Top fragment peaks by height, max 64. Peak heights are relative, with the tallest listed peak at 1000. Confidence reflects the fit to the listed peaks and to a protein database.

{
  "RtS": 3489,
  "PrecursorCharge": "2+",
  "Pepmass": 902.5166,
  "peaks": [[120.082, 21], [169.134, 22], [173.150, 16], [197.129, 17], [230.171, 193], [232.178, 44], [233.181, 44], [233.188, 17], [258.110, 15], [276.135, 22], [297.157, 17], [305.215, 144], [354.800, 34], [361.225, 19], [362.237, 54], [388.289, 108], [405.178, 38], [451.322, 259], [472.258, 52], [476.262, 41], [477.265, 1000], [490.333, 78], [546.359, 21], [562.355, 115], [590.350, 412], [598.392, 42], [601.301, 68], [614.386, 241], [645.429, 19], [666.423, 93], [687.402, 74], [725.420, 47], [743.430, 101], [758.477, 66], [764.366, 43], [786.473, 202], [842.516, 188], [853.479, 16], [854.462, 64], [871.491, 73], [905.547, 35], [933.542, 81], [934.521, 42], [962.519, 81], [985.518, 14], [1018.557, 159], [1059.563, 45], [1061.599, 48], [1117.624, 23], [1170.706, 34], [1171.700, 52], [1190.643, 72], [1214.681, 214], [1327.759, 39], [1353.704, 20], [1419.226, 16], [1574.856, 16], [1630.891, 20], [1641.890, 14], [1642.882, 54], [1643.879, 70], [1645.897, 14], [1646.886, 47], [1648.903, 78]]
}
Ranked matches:
1. (tmtpro)-GDIPVFQEYK(tmtpro) - very high
Mods: a TMTpro tag on the N-terminus and a TMTpro tag on K10
Calculated mass: 1803.0064 Da
Precursor mass error: +6.8 ppm
Bond coverage: 9 of 9
Measured neutral mass: 1803.019 Da
Order not fixed by the main ion series: none
What each peak is:
120.082 → F immonium
169.134 → internal-PV-CO
197.129 → internal-PV
258.110 → internal-QE
276.135 → internal-FQ
305.215 → cleaved tag
362.237 → b1
405.178 → internal-FQE
451.322 → y1
472.258 → internal-PVFQ
477.265 → b2
562.355 → a3
590.350 → b3
601.301 → internal-PVFQE
614.386 → y2
687.402 → b4
725.420 → y3-H2O
743.430 → y3
758.477 → a5
764.366 → internal-PVFQEY
786.473 → b5
853.479 → y4-H2O
854.462 → y4-NH3
871.491 → y4
905.547 → a6
933.542 → b6
1018.557 → y5
1061.599 → b7
1117.624 → y6
1190.643 → b8
1214.681 → y7
1327.759 → y8
1353.704 → b9

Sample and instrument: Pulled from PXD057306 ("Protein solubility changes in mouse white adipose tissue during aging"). The sample was obtained from Mus musculus. Sample conditions: run type: fraction series; material: white adipose tissue; fraction: basic pH reverse phase fraction 34. Digestion: trypsin. The measurements used Q Exactive HF as the mass spectrometer and HCD for fragmentation.